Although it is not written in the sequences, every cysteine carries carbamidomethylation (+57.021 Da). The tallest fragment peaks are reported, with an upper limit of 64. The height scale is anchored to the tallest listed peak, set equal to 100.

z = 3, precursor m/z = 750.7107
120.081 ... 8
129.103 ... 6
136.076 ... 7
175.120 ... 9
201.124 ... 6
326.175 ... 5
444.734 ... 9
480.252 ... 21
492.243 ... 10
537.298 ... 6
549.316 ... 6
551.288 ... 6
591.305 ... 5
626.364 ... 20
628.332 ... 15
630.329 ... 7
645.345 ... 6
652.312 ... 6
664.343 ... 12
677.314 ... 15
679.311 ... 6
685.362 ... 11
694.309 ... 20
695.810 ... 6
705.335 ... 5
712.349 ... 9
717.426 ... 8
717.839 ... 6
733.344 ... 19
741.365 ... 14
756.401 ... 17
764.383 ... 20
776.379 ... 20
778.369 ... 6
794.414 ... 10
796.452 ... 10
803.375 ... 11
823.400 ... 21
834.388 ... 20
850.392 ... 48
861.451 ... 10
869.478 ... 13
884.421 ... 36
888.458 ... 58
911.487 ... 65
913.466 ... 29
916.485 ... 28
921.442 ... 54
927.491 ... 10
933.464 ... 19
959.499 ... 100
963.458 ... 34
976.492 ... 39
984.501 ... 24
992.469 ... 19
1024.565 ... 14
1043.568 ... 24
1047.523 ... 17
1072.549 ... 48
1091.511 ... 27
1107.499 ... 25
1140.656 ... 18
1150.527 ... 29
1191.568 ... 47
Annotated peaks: y(1) 175.120; y(4) 492.243; y(6) 694.309; y(8) 850.392; y(10) 992.469; y(11) 1107.499; b(6) 626.364; b(8) 888.458; b(8)^2 444.734; b(9) 959.499; b(9)^2 480.252; b(7)-NH3 756.401; imm F 120.081
Ranking: {"RLPSTAFDALADAAVGSDTESR": "near certain, 99%"}
Modified residues: none; Error: +7.9 ppm; Share of listed intensity explained: 29%; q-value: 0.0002; Source protein: Uncharacterized protein (BN1205_003760, A0A125YVV7); Protein positions: 710-731; Observed mass: 2249.110 Da; Residues whose order the peaks leave open: R1-A6, F7-D8, L10-A11, V15-G16, S17-D18, T19-S21

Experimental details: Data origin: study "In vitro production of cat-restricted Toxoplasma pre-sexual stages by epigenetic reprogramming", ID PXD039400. The study's record names Homo sapiens and Toxoplasma gondii RH. Recorded for this sample: strain: RH AP2XII-1 mAID / AP2XI-2 mAID; material: infected human foreskin fibroblast cells; genotype: AP2XII-1 and AP2XI-2 conditional double knockdown (auxin-inducible degron); treatment: indole-3-acetic acid (AP2 depletion); time: 48 h; medium: DMEM with 10% fetal bovine serum. The sample was digested using trypsin. Instrument for these spectra: Q Exactive HF.